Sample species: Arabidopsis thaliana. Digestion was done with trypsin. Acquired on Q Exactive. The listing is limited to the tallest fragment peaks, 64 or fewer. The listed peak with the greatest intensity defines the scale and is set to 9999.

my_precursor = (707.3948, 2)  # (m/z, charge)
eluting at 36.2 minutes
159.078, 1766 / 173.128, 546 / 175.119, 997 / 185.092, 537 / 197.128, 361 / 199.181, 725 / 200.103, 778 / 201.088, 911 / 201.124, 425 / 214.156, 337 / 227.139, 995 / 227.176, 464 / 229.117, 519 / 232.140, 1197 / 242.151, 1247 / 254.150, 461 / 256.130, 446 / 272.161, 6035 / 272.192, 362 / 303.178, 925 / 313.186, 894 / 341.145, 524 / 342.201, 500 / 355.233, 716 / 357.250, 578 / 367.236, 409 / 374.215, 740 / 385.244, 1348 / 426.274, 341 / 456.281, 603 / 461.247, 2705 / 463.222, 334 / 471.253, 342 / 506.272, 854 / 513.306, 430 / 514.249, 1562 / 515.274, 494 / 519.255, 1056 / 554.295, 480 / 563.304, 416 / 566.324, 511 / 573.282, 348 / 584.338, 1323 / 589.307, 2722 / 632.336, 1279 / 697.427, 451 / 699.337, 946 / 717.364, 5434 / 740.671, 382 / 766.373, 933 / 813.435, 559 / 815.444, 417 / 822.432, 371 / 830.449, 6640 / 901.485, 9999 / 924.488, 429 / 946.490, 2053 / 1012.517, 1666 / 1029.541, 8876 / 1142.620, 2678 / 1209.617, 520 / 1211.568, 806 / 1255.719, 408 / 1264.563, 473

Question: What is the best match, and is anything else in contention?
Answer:
1) SALLQALQQSAAGR: very high

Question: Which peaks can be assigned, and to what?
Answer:
m/z 901.485: y_9
m/z 1029.541: y_10
m/z 830.449: y_8
m/z 272.161: b_3
m/z 717.364: y_7
m/z 589.307: y_6
m/z 461.247: y_5
m/z 1142.620: y_11
m/z 159.078: b_2
m/z 1012.517: y_10-NH3
m/z 385.244: b_4
m/z 584.338: b_6
m/z 242.151: internal LQ
m/z 232.140: y_2
m/z 175.119: y_1
m/z 303.178: y_3
m/z 313.186: internal LQA
m/z 506.272: y_10-H2O++
m/z 200.103: internal QA
m/z 374.215: y_4
m/z 199.181: internal LL-CO
m/z 355.233: internal LLQ
m/z 357.250: a_4
m/z 813.435: y_8-NH3
m/z 566.324: b_6-H2O
m/z 515.274: y_10++
m/z 227.176: internal LL
m/z 254.150: b_3-H2O
m/z 697.427: b_7
m/z 513.306: b_5
m/z 563.304: y_11-NH3++
m/z 367.236: b_4-H2O
m/z 1255.719: y_12
m/z 426.274: internal ALLQ
m/z 214.156: internal LQ-CO